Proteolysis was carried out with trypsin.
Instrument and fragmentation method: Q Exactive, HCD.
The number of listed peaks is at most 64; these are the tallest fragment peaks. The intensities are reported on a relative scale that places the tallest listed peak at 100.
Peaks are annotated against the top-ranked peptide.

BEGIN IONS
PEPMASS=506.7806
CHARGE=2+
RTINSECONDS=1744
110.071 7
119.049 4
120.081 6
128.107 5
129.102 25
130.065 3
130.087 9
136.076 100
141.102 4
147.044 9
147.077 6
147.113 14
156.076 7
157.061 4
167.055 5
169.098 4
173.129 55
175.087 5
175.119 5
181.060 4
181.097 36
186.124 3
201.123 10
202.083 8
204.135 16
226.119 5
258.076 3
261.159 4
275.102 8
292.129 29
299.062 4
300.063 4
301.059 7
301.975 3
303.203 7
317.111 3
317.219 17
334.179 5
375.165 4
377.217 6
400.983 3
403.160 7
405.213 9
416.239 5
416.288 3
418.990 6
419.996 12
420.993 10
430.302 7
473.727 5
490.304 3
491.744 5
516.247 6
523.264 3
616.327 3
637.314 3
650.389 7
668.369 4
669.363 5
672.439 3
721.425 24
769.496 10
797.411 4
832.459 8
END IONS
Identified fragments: 129.102 y1-H2O, 130.087 y1-NH3, 136.076 immonium Y, 147.113 y1, 186.124 y2-H2O, 204.135 y2, 275.102 b2-NH3, 292.129 b2, 317.219 y3, 334.179 int GYL, 403.160 b4-NH3, 405.213 int AGYL, 430.302 y4, 650.389 y6, 721.425 y7, 832.459 y8-NH3
Putative peptide: YQAGYLLGK 0.65; YQAGYLIGK 0.30
Observed mass: 1011.547 Da